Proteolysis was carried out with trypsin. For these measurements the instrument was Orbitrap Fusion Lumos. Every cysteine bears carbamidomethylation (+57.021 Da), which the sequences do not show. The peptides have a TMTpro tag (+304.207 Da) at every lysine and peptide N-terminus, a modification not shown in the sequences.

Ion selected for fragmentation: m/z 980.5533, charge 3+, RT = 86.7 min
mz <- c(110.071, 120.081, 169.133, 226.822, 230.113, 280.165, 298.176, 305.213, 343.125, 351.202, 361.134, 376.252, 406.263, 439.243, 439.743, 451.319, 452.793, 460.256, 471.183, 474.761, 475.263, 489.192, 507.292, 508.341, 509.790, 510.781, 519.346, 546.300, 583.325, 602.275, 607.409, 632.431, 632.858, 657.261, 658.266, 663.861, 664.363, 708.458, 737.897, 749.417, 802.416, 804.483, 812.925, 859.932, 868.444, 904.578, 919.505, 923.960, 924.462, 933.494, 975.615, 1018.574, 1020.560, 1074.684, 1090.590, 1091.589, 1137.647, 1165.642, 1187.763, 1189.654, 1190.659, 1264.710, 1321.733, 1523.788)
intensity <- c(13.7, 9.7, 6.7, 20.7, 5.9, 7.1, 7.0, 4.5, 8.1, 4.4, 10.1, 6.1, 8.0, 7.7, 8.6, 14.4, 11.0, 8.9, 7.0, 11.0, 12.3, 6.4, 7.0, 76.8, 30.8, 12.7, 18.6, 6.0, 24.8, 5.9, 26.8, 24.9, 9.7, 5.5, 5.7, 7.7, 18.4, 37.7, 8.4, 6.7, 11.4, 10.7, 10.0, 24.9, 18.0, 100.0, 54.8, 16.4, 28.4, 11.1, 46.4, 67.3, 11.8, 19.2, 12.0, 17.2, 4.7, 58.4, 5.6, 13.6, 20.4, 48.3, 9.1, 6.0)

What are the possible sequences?
TIIGDDVFVGSDTQLVAPVTVGK
Probability correct: 99%
Lower-ranked matches: n/a

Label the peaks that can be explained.
* 904.578 = y_6
* 508.341 = y_2
* 1018.574 = b_7
* 1165.642 = b_8
* 919.505 = b_6
* 1264.710 = b_9
* 975.615 = y_7
* 708.458 = y_4
* 607.409 = y_3
* 632.431 = b_3
* 1074.684 = y_8
* 519.346 = b_2
* 451.319 = y_1
* 452.793 = y_6^2
* 804.483 = b_5
* 361.134 = internal-GSDT
* 120.081 = immonium F
* 1321.733 = b_10
* 406.263 = b_1
* 280.165 = internal-PVT-H2O
* 298.176 = internal-PVT
* 1523.788 = b_12
* 230.113 = internal-TQ
* 1187.763 = y_9
* 1137.647 = a_8
* 305.213 = tag ion

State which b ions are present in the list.
b1, b2, b3, b5, b6, b7, b8, b9, b10 and b12.